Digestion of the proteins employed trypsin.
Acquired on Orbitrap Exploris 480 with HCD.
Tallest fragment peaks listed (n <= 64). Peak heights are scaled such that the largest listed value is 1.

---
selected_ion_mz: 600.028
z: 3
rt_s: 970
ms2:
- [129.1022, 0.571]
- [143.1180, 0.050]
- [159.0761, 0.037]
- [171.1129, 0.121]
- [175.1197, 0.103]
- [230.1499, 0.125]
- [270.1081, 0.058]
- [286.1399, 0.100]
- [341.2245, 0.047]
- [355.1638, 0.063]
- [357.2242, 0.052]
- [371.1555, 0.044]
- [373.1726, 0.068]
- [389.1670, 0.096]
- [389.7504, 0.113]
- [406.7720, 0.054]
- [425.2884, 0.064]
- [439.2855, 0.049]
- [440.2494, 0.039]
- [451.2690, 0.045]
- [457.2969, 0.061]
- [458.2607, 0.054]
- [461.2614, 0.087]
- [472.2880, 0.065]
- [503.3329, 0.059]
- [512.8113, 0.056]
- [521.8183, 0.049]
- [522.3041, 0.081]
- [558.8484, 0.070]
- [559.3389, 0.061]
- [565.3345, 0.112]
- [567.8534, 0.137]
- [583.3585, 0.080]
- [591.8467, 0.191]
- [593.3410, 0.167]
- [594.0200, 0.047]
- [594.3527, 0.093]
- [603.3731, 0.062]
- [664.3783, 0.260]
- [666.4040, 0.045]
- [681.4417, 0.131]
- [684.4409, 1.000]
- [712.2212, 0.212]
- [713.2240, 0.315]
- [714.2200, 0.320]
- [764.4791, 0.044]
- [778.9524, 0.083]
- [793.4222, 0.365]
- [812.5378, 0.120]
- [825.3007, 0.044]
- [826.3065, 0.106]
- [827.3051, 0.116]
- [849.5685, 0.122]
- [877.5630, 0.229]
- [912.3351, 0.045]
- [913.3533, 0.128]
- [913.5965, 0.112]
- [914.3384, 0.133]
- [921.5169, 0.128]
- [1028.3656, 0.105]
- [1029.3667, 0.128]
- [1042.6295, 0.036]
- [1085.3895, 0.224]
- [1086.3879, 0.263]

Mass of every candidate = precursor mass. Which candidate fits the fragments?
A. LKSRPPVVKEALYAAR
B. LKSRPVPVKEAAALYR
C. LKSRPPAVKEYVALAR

Answer: B

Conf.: 99%
Interpreted peaks: y1 = 175.1197, b6²⁺ = 341.2245, b7²⁺ = 389.7504, b8²⁺ = 439.2855, y3 = 451.2690, y8²⁺ = 461.2614, b9²⁺ = 503.3329, y4 = 522.3041, b10-H2O²⁺ = 558.8484, b10-NH3²⁺ = 559.3389, b10²⁺ = 567.8534, y5 = 593.3410, prec-H2O³⁺ = 594.0200, prec-NH3³⁺ = 594.3527, b11²⁺ = 603.3731, y6 = 664.3783, b6 = 681.4417, y14²⁺ = 778.9524, y7 = 793.4222, a8 = 849.5685, b8 = 877.5630, y8 = 921.5169